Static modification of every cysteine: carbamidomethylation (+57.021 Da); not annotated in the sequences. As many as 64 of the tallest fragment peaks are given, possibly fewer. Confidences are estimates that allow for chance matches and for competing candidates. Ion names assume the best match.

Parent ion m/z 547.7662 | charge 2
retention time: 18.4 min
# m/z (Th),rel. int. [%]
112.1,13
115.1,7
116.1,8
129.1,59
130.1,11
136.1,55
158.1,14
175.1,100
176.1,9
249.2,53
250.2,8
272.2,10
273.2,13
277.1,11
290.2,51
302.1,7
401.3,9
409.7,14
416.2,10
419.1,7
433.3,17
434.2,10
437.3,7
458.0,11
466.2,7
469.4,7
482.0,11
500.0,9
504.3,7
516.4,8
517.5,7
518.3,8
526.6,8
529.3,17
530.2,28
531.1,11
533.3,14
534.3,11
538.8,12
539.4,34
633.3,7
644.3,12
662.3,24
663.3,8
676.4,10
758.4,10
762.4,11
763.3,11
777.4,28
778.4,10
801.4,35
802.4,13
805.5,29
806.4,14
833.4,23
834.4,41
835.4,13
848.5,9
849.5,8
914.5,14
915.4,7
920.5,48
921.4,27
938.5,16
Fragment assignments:
| m/z | ion |
|---|---|
| 158.1 | y1-NH3 |
| 175.1 | y1 |
| 249.2 | a2 |
| 272.2 | y2-H2O |
| 273.2 | y2-NH3 |
| 277.1 | b2 |
| 290.2 | y2 |
| 416.2 | b3-NH3 |
| 419.1 | y3 |
| 433.3 | b3 |
| 466.2 | y7(2+) |
| 533.3 | y4 |
| 538.8 | precursor-H2O(2+) |
| 644.3 | y5-H2O |
| 662.3 | y5 |
| 663.3 | y5 isotope |
| 676.4 | b5 |
| 777.4 | a6 |
| 801.4 | y6-NH3 |
| 802.4 | y6-NH3 isotope |
| 805.5 | b6 |
| 806.4 | b6 isotope |
| 914.5 | y7-NH3 |
| 915.4 | y7-NH3 isotope |
| 920.5 | b7 |
| 921.4 | b7 isotope |
ID: YIRENEDR
Conf.: high
Modified residues: none
Monoisotopic mass: 1093.5152 Da
Precursor mass error: +2.4 ppm
Matched intensity: 51%
Bonds covered: 7 of 7
Protein: 73 kDa paraflagellar rod protein (PFRC, Q26789)
Protein positions: 311-318
Neutral mass: 1093.518 Da

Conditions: The sample was sourced from Trypanosoma brucei. Biotin labelling (100 µM, 20 min), mitochondrial isolation, streptavidin bead pulldown, SDS-aided on-bead precipitation and trypsin digestion; nano-LC on a 65 cm CSH C18 column, Orbitrap Fusion Lumos, DDA with HCD and ion trap MS2. The sample: strain: procyclic form 29-13; material: mitochondrial extract; extract: streptavidin pulldown of biotinylated proteins; genotype: RESC8-TurboID, RESC14 RNAi. The peptides come from proteins digested with trypsin. The instrument in this experiment was Orbitrap Fusion Lumos; ions were fragmented by HCD. Fragment m/z values are accurate only to about 0.5.